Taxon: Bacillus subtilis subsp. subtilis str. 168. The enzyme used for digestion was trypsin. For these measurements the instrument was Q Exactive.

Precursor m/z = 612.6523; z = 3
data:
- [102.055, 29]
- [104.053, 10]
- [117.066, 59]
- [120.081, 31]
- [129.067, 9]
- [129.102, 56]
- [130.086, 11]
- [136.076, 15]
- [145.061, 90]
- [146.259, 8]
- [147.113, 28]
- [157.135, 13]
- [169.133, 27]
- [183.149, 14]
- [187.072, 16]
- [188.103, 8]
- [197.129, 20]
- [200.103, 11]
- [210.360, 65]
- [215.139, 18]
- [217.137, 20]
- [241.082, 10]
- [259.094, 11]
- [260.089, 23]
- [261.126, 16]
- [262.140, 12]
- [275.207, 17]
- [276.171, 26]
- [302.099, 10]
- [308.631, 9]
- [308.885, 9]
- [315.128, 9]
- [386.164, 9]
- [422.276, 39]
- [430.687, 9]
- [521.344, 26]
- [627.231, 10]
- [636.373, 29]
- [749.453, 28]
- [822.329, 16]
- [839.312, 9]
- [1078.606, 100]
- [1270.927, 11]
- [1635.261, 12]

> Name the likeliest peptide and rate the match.
SGDGEQAISELLDVFKK (confidence 0.99)

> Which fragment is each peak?
102.055 E immonium, 117.066 a2, 120.081 F immonium, 129.102 y1-H2O, 130.086 y1-NH3, 145.061 b2, 147.113 y1, 187.072 int(GE), 200.103 int(QA), 260.089 b3, 275.207 y2, 276.171 int(FK), 302.099 int(DGE), 315.128 int(GEQ), 422.276 y3, 521.344 y4, 627.231 b7-H2O, 636.373 y5, 749.453 y6, 1078.606 y9

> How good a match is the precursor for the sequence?
The mass error is +2.1 ppm, as the calculated m/z is 612.6510.

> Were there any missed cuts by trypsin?
Yes, 1; the enzyme did not cut after K16.

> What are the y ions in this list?
y1, y2, y3, y4, y5, y6 and y9.